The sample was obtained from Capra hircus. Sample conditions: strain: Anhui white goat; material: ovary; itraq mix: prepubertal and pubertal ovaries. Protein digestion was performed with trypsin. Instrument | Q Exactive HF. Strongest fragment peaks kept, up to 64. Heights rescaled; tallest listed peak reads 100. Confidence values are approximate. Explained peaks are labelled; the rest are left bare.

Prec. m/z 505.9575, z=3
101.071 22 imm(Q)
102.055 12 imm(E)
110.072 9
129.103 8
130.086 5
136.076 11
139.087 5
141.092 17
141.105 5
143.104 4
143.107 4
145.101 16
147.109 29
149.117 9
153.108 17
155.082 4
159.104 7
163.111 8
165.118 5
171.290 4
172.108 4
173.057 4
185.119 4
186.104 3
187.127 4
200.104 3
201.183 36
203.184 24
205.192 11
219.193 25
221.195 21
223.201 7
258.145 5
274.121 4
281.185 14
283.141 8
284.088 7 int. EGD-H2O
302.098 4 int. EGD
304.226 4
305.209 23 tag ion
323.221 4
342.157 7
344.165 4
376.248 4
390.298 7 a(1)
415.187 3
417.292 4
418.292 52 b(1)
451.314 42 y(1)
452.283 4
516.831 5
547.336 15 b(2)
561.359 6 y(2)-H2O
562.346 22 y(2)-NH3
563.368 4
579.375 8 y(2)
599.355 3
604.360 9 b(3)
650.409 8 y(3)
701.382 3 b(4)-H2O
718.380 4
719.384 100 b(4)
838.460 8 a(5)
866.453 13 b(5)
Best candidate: (itraq8)-LEGDFAQK(itraq8) (firm, 99%)
Chemical formula: C54[13C]14H110N16[15N]2O20
Mass error: -3.1 ppm
Explained intensity: 48%
From protein: Deoxyribonuclease-2-alpha (DNASE2, A0A452F4G7)
Precursor neutral mass: 1514.851 Da
Order not fixed by the main ion series: none